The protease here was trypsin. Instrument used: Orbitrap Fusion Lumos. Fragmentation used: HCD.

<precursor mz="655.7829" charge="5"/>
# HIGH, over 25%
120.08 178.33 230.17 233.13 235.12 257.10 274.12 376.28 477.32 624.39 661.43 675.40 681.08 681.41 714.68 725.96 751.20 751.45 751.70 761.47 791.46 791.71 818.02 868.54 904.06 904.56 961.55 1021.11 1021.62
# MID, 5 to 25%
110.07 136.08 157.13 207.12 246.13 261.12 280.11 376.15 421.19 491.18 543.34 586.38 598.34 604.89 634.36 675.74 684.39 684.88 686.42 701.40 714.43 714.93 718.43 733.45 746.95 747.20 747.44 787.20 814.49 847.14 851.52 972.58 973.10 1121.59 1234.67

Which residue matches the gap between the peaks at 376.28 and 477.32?
Gap: 101.04 | Match: threonine (T) | Residue mass: 101.05

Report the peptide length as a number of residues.
It contains 22 residues.

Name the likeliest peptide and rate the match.
LC(cam)FLDK(tmt)VEPHATIAEIK(tmt)NLFTK(tmt)
Reliability: very high

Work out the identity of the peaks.
110.07 → imm H
120.08 → imm F
230.17 → cleaved tag
246.13 → a2
274.12 → b2
376.28 → y1
421.19 → b3
477.32 → y2
586.38 → LDK(tmt) internal
604.89 → y6++
624.39 → y3
661.43 → y7++
681.08 → y14+++
681.41 → y14+++ 13C
701.40 → DK(tmt)VE internal
714.43 → EIK(tmt)N internal
725.96 → y8++
733.45 → FLDK(tmt) internal
761.47 → y9++
818.02 → y10++
851.52 → y5
868.54 → y11++
904.06 → y12++
904.56 → y12++ 13C
972.58 → y13++
1021.11 → y14++
1021.62 → y14++ 13C
1234.67 → b8